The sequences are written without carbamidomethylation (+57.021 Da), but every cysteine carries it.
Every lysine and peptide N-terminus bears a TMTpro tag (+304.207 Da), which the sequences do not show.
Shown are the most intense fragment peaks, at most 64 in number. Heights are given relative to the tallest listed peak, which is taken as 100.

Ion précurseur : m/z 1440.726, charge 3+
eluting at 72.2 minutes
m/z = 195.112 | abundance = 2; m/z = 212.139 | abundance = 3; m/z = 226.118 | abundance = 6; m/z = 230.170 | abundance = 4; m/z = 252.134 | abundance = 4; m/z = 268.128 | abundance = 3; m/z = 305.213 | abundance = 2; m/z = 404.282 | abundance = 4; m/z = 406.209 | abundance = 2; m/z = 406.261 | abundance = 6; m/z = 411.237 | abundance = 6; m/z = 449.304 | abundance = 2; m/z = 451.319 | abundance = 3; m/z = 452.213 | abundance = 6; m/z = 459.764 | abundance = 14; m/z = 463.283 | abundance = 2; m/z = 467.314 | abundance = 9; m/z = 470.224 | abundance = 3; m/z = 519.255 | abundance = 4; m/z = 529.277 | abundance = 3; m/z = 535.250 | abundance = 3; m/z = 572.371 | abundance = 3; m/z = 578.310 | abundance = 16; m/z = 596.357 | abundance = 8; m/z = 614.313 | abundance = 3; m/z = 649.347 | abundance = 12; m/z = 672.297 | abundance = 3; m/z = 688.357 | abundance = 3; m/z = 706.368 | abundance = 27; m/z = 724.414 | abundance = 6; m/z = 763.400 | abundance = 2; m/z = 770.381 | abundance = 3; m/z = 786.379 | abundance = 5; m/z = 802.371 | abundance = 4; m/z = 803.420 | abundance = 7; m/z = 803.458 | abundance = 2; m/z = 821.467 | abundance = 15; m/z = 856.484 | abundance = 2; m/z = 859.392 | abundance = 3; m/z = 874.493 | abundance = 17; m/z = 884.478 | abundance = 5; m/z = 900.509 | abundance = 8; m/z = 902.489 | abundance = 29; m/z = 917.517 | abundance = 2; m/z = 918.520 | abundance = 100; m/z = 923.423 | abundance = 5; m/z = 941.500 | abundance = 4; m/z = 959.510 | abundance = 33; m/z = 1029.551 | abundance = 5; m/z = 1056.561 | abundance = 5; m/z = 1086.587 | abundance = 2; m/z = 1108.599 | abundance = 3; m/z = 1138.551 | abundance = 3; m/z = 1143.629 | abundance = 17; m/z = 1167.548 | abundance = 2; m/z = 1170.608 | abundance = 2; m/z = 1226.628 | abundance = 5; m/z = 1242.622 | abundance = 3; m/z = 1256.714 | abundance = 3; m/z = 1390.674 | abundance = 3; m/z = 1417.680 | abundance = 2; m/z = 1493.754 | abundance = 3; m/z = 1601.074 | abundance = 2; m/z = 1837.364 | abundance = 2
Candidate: no peptide assigned

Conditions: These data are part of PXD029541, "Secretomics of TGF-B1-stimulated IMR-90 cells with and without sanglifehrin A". The sample material stems from Homo sapiens. Sample conditions: strain: IMR-90; material: lung fibroblast culture supernatant (secretome); method: TMT multiplexed, Orbitrap Fusion Lumos; extract: tryptic peptides. The peptides come from proteins digested with trypsin.